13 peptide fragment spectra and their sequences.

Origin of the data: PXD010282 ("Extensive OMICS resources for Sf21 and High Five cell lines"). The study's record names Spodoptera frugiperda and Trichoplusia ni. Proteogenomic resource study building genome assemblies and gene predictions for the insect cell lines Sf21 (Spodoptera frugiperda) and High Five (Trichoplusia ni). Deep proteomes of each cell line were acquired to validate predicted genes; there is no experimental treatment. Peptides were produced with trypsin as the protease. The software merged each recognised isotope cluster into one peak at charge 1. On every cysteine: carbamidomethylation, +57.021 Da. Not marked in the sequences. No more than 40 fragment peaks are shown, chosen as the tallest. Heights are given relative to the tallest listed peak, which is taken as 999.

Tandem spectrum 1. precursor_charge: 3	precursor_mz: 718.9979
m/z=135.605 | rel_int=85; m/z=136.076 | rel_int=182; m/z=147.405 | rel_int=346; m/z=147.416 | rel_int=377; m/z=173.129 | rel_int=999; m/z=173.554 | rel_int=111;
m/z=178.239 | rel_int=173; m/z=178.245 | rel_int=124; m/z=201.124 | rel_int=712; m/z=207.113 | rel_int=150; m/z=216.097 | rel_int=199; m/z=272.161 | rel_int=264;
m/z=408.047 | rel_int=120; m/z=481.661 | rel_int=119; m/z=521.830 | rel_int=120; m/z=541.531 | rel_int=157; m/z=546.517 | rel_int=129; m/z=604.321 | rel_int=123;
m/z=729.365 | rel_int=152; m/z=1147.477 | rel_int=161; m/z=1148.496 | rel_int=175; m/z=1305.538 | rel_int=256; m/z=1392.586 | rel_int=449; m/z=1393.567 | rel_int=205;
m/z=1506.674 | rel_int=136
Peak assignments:
y3++ 207.113
y6 729.365
y10 1147.477
y12 1305.538
y13 1392.586
b2 201.124
b3 272.161
a2 173.129
SQ internal 216.097
immonium Y 136.076
Possible peptides:
#1 SLAYSQLSSADSTDTQSEHK	90%
Calculated monoisotopic mass: 2153.9713 Da; Bond coverage: 7 of 19; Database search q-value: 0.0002; Protein's organism: Trichoplusia ni

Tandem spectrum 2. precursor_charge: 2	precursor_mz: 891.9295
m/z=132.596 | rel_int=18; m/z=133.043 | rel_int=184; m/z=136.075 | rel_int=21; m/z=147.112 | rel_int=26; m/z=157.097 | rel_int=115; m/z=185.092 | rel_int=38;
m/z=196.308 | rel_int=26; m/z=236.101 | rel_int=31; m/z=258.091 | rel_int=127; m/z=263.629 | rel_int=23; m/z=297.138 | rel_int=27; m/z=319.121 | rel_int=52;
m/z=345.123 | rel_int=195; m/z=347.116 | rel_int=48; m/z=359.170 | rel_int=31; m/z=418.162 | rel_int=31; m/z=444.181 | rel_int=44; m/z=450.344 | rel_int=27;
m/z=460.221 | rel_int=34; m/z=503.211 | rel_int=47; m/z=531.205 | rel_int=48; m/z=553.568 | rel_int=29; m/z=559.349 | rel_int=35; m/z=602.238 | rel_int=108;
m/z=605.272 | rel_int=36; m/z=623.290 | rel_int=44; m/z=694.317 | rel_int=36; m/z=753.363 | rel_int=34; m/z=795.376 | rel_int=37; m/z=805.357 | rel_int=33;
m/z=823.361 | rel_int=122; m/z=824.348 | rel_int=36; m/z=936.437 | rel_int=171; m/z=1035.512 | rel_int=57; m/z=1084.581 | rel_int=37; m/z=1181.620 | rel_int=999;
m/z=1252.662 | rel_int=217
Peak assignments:
y1 147.112
y5 559.349
y10 1084.581
y11 1181.620
y12 1252.662
b2 185.092
b3 345.123
b4 531.205
b5 602.238
a2 157.097
a4 503.211
PC internal 258.091
CW-CO internal 319.121
CW internal 347.116
PGGF internal 359.170
PGGFT internal 460.221
immonium C(cam) 133.043
immonium Y 136.075
Possible peptides:
#1 SPCWAPGGFTYAEIVK	90%
Calculated monoisotopic mass: 1781.8447 Da; Bond coverage: 7 of 15; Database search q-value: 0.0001; Protein's organism: Trichoplusia ni

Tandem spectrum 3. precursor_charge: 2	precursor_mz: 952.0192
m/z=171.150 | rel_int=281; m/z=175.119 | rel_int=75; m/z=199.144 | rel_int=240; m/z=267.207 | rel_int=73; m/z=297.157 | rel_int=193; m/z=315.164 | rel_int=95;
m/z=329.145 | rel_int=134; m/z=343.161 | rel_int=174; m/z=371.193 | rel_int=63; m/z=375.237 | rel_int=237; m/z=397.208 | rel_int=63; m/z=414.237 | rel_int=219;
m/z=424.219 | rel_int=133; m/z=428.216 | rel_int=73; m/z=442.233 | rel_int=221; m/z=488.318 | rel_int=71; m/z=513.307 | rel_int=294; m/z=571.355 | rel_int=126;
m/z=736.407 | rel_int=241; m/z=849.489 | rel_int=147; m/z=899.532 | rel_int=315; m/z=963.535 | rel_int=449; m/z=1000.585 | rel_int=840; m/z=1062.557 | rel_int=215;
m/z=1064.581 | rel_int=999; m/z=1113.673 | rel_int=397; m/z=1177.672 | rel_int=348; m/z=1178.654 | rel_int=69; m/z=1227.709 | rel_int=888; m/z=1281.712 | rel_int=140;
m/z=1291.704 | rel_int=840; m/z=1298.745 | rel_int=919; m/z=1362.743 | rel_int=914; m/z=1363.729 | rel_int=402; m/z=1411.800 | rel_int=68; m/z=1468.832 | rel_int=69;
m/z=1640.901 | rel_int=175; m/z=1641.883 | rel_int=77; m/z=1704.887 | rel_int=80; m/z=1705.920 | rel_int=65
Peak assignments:
y1 175.119
y3 375.237
y4 488.318
y6 736.407
y7 849.489
y8 963.535
y9 1064.581
y10 1177.672
y11 1291.704
y12 1362.743
y16 1704.887
b2 199.144
b4 371.193
b5 428.216
y5-CH4SO 571.355
y8-CH4SO 899.532
y9-CH4SO 1000.585
y10-CH4SO 1113.673
y11-CH4SO 1227.709
y12-CH4SO 1298.745
y16-CH4SO 1640.901
a2 171.150
VGDG internal 329.145
GDGI internal 343.161
Possible peptides:
#1 VVGDGIANLTNLTM[+15.9949]LSLR	99%
Calculated monoisotopic mass: 1902.0244 Da; Bond coverage: 13 of 17; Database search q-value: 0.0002; Protein's organism: Trichoplusia ni

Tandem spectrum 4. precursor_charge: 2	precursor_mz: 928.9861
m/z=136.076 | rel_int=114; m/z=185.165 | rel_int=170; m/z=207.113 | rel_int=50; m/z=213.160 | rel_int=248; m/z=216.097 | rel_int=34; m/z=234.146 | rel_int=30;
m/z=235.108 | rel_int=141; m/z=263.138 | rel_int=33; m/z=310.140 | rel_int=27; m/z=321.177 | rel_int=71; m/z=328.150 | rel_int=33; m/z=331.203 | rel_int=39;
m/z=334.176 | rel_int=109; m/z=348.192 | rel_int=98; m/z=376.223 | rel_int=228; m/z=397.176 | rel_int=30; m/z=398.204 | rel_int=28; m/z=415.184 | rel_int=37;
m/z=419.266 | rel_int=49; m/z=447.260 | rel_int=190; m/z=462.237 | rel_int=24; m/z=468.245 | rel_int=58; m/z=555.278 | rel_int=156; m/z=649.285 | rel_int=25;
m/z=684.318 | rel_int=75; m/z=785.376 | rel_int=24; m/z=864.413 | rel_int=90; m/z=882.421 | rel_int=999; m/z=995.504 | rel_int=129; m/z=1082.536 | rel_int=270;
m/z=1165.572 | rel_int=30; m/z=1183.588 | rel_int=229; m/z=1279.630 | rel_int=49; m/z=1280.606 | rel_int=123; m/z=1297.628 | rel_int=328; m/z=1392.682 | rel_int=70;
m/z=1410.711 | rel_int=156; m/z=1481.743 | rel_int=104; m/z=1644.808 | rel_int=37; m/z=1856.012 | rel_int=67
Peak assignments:
y2 234.146
y3 321.177
y4 468.245
y5 555.278
y6 684.318
y8 882.421
y9 995.504
y10 1082.536
y11 1183.588
y12 1297.628
y13 1410.711
y14 1481.743
y15 1644.808
b2 213.160
b3 376.223
b4 447.260
y8-H2O 864.413
y11-H2O 1165.572
y12-NH3 1280.606
a2 185.165
a4 419.266
YA-CO internal 207.113
NT internal 216.097
YA internal 235.108
VY internal 263.138
PTE-H2O internal 310.140
PTE internal 328.150
VYA internal 334.176
YAL internal 348.192
PTES internal 415.184
YALN internal 462.237
PTESFS internal 649.285
immonium Y 136.076
Possible peptides:
#1 IVYALNTSLPTESFSSK	99%
Calculated monoisotopic mass: 1855.9567 Da; Bond coverage: 13 of 16; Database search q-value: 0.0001; Protein's organism: Trichoplusia ni

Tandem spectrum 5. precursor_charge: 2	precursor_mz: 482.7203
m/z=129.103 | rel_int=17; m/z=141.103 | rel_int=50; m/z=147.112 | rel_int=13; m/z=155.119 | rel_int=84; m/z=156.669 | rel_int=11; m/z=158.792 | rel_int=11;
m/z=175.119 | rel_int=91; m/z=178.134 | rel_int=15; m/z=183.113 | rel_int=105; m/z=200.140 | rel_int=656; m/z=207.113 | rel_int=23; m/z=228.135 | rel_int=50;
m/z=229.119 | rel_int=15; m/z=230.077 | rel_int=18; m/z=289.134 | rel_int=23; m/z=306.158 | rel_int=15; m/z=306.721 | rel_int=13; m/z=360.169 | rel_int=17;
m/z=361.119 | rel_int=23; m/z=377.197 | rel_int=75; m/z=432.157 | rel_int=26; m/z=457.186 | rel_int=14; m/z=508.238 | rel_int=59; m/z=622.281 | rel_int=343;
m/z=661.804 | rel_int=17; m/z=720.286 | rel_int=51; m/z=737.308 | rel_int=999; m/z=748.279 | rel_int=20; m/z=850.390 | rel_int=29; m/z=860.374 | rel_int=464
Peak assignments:
y1 175.119
y2 306.158
y3 377.197
y4 508.238
y5 622.281
y6 737.308
y7 850.390
b2 228.135
y2-NH3 289.134
y3-NH3 360.169
y6-NH3 720.286
a2 200.140
ID internal 229.119
DN internal 230.077
DNM internal 361.119
DNMA internal 432.157
Possible peptides:
#1 NIDNMAMR	99%
Calculated monoisotopic mass: 963.4266 Da; Bond coverage: 7 of 7; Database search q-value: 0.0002; Protein's organism: Trichoplusia ni

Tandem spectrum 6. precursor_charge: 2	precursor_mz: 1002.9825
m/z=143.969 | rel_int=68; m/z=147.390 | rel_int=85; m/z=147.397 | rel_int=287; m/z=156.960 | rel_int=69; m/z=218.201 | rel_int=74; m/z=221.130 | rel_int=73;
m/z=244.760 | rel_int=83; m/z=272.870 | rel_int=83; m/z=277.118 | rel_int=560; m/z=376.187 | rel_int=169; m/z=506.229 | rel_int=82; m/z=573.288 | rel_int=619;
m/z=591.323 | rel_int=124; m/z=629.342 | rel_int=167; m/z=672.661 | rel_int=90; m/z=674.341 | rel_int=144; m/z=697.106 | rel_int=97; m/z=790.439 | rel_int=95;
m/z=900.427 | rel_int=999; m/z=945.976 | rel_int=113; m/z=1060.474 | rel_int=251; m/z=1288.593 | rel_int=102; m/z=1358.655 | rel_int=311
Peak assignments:
y5 573.288
y6 674.341
y8 900.427
y9 1060.474
b2 277.118
b3 376.187
Possible peptides:
#1 FEVASLANLCPETPEEAK	90%
Calculated monoisotopic mass: 2003.9510 Da; Bond coverage: 6 of 17; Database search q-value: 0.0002; Protein's organism: Spodoptera frugiperda

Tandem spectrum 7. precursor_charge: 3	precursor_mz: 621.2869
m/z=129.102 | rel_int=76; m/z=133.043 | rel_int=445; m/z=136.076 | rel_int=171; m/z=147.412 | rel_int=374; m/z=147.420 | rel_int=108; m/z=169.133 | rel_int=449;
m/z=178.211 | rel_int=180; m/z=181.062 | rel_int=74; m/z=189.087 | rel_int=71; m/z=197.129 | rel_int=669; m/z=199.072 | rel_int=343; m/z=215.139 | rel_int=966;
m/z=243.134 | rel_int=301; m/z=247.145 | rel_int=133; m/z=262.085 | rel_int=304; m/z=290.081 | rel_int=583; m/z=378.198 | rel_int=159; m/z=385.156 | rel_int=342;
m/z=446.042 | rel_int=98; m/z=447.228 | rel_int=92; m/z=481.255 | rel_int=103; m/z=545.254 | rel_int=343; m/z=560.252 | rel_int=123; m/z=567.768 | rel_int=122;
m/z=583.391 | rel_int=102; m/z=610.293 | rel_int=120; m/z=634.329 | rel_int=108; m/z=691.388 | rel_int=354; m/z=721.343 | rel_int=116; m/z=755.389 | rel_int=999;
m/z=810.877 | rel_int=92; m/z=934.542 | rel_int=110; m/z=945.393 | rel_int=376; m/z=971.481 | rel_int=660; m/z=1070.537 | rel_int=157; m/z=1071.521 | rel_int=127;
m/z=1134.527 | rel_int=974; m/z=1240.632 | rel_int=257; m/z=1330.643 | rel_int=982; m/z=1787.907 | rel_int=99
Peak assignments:
y4 545.254
y6 755.389
y6++ 378.198
y9 1134.527
y9++ 567.768
y11 1330.643
b2 243.134
y1-H2O 129.102
y4-CH4SO 481.255
y6-CH4SO 691.388
y12-H2O++ 721.343
b3-H2O 385.156
a2 215.139
PV-CO internal 169.133
PV internal 197.129
NM[+15.9949] internal 262.085
CE internal 290.081
PVYS internal 447.228
immonium C(cam) 133.043
immonium Y 136.076
Possible peptides:
#1 EICEPVYSEPIHNM[+15.9949]K	90%
Calculated monoisotopic mass: 1860.8386 Da; Bond coverage: 5 of 14; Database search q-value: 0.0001; Protein's organism: Trichoplusia ni

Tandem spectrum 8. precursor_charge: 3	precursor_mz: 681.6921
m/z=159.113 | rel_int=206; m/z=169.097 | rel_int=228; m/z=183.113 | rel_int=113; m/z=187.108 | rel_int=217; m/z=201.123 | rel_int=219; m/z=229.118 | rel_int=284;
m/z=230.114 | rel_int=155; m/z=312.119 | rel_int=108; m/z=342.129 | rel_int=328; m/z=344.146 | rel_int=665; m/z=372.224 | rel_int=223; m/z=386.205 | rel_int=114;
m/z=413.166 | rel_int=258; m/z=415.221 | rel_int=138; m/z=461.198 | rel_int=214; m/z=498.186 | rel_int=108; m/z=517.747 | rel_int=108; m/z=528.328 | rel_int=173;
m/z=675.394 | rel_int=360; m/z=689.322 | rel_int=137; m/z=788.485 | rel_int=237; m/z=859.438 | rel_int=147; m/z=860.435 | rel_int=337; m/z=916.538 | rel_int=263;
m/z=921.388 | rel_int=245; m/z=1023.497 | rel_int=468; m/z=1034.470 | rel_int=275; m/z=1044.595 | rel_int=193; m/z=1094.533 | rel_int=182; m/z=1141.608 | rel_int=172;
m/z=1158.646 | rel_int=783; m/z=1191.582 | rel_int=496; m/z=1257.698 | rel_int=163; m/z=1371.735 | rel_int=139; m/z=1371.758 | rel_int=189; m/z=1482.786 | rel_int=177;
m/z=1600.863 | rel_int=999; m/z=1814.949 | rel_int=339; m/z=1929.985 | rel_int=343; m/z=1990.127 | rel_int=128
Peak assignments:
y3 372.224
y4 528.328
y5 675.394
y6 788.485
y7 916.538
y8 1044.595
y9 1158.646
y10 1257.698
y11 1371.758
y13 1600.863
y15 1814.949
y16 1929.985
b2 229.118
b3 344.146
y9-NH3 1141.608
y12-NH3 1482.786
a2 201.123
TQ internal 230.114
Possible peptides:
#1 LDDVTQNVNQQLFRPQK	99%
Calculated monoisotopic mass: 2042.0545 Da; Bond coverage: 13 of 16; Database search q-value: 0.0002; Protein's organism: Trichoplusia ni

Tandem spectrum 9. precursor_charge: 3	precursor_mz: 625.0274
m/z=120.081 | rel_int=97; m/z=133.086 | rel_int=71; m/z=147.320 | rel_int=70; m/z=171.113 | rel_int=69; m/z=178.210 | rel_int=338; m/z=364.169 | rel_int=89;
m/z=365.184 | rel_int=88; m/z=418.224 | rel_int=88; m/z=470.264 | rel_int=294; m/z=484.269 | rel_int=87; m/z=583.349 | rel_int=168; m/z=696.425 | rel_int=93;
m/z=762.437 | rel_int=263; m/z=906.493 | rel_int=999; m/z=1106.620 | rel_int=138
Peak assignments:
y6 762.437
y8 906.493
y10 1106.620
b2 171.113
b5 470.264
b6 583.349
b7 696.425
Possible peptides:
#1 VADALIIASLGSPELLYK	90%
Calculated monoisotopic mass: 1872.0608 Da; Bond coverage: 7 of 17; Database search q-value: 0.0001; Protein's organism: Trichoplusia ni

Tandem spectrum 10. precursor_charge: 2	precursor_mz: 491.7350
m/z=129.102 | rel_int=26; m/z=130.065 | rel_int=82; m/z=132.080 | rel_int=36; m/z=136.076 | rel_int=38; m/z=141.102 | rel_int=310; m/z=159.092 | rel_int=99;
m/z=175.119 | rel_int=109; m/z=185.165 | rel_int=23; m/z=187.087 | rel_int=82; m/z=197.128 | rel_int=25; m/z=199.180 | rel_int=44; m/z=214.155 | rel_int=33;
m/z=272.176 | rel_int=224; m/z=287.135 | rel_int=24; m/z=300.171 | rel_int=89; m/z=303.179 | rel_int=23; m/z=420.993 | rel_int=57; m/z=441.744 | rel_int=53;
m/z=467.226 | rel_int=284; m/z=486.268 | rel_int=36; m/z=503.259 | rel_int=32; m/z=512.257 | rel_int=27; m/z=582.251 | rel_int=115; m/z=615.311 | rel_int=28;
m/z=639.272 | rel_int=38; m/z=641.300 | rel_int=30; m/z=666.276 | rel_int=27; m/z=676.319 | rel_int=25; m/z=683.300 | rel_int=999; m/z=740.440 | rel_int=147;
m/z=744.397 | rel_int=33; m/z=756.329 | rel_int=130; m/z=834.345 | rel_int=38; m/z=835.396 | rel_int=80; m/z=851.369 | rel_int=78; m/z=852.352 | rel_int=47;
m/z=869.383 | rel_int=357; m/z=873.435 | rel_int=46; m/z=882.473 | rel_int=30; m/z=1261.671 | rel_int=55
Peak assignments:
y1 175.119
y3 467.226
y4 582.251
y5 683.300
y6 869.383
b2 300.171
y2-NH3 287.135
y5-NH3 666.276
y6-H2O 851.369
y6-NH3 852.352
a2 272.176
immonium Y 136.076
immonium W 159.092
Possible peptides:
#1 LWTDYER	99%
Calculated monoisotopic mass: 981.4556 Da; Bond coverage: 5 of 6; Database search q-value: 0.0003; Protein's organism: Trichoplusia ni

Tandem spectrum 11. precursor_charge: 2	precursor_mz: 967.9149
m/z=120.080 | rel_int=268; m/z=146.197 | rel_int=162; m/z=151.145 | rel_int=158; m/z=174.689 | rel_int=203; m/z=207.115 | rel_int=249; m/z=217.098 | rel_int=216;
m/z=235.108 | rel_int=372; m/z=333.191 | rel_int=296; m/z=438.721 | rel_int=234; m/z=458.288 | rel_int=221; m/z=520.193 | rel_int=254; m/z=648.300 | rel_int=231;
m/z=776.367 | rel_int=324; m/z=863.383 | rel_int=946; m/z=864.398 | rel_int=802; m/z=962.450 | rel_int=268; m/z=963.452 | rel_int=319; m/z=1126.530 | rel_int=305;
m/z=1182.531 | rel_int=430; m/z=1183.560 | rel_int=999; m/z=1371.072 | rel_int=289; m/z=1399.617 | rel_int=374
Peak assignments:
y2 333.191
y5 648.300
y7 776.367
y8 863.383
y9 962.450
y11 1182.531
b2 235.108
b2-H2O 217.098
b5-NH3 520.193
a2 207.115
immonium F 120.080
y9 13C 963.452
Possible peptides:
#1 FSMGNSEGYVSGAGEEWK	90%
Calculated monoisotopic mass: 1933.8152 Da; Bond coverage: 7 of 17; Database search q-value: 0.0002; Protein's organism: Trichoplusia ni

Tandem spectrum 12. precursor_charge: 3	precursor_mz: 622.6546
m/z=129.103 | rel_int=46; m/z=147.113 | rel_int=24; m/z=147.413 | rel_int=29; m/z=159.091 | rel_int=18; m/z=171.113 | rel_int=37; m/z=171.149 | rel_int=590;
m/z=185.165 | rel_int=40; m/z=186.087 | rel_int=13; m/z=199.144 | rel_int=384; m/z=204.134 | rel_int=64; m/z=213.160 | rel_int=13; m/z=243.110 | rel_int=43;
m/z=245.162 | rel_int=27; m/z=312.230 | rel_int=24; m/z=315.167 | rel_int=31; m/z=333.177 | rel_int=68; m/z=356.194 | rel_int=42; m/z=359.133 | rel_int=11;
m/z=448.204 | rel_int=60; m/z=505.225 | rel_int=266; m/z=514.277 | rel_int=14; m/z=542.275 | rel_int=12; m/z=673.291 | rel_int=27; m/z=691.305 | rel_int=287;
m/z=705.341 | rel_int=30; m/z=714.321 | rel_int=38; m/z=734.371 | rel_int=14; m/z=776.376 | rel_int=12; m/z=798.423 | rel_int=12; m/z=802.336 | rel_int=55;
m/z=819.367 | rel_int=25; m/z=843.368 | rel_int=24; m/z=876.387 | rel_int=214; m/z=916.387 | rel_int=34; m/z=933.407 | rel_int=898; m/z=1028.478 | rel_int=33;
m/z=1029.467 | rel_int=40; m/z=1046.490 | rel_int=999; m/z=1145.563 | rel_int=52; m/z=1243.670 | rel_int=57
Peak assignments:
y4 448.204
y5 505.225
y7 705.341
y8 776.376
b6 734.371
Possible peptides:
#1 LKYEEAIAATASLGKGDE	90%
Calculated monoisotopic mass: 1864.9418 Da; Bond coverage: 5 of 17; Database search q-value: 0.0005; Protein's organism: Trichoplusia ni

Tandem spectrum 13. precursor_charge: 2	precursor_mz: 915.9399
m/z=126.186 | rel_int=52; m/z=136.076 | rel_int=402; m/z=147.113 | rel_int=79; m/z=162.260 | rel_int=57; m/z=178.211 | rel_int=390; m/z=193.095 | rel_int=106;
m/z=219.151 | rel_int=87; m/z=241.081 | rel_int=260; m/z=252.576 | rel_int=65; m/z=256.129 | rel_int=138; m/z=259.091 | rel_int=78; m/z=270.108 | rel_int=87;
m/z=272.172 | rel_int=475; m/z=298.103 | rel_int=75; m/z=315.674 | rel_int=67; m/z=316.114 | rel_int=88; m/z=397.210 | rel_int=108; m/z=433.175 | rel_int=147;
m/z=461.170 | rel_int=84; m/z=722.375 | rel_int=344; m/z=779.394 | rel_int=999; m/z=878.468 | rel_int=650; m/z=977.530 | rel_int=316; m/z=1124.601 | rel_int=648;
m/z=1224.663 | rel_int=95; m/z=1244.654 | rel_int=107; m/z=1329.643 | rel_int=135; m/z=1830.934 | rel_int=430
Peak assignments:
y1 147.113
y3 397.210
y6 722.375
y7 779.394
y8 878.468
y9 977.530
y10 1124.601
b2 259.091
b3 316.114
b2-H2O 241.081
b3-H2O 298.103
b4-H2O 461.170
GPD internal 270.108
immonium Y 136.076
Possible peptides:
#1 EEGYEVFVVGPDIYSK	99%
Calculated monoisotopic mass: 1829.8723 Da; Bond coverage: 9 of 15; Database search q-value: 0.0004